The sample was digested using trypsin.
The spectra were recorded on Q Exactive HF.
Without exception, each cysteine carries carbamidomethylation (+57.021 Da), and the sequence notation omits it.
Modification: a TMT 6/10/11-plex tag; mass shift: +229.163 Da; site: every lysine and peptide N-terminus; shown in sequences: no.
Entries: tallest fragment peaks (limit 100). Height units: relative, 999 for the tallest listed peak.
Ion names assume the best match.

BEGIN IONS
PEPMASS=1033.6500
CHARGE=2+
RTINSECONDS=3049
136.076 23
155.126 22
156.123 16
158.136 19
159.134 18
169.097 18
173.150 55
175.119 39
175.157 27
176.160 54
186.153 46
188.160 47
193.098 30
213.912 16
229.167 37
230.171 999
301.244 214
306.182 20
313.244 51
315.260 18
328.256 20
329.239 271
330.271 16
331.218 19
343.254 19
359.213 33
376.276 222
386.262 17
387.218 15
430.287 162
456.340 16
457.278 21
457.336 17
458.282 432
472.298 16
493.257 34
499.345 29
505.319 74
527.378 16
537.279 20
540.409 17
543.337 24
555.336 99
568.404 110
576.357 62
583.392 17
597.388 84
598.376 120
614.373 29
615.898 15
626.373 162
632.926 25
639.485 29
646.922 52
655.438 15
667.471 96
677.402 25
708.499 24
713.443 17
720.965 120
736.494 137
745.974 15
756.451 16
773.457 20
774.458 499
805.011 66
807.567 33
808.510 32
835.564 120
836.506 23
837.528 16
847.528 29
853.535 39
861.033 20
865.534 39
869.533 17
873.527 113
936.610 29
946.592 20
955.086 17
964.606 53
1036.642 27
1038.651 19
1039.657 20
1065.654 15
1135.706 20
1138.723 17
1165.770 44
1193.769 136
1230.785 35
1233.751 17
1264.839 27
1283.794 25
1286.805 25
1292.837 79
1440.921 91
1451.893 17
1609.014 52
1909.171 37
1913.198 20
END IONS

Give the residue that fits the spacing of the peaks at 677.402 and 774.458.
The gap amounts to 97.056; the matching residue is proline (P) at residue mass 97.053.

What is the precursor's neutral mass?
2065.285 Da = 2 × (m/z − 1.00728).

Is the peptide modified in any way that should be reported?
No modification to report.

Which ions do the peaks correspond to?
376.276 y1 +K
505.319 y2 +E
576.357 y3 +A
677.402 y4 +T
774.458 y5 +P
873.527 y6 +V
1230.785 y7 +K
615.898 y7^2
1440.921 y9 +PL
720.965 y9^2
1609.014 y11 +PA
805.011 y11^2
869.533 y12^2 +E
329.239 b1 +V
458.282 b2 +E
555.336 b3 +P
626.373 b4 +A
836.506 b6 +PL
1193.769 b7 +K
597.388 b7^2
1292.837 b8 +V
646.922 b8^2
745.974 b10^2 +PT
756.451 y5-18
301.244 a1
430.287 a2
598.376 a4
808.510 a6
1165.770 a7
1264.839 a8
169.097 PA internal
457.336 KV internal
568.404 PLK internal
655.438 KVPT internal
667.471 PLKV internal
736.494 PAPLK internal
835.564 PAPLKV internal
230.171 cleaved tag

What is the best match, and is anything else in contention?
VEPAPLKVPTAEK
Assignment confidence: 99%
Lower-ranked matches: none found

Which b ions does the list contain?
b1, b2, b3, b4, b6, b7, b8 and b10.

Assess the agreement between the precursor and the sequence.
With a calculated m/z of 1033.6451, the error comes to +4.8 ppm.

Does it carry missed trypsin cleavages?
1, on the C-terminal side of K7.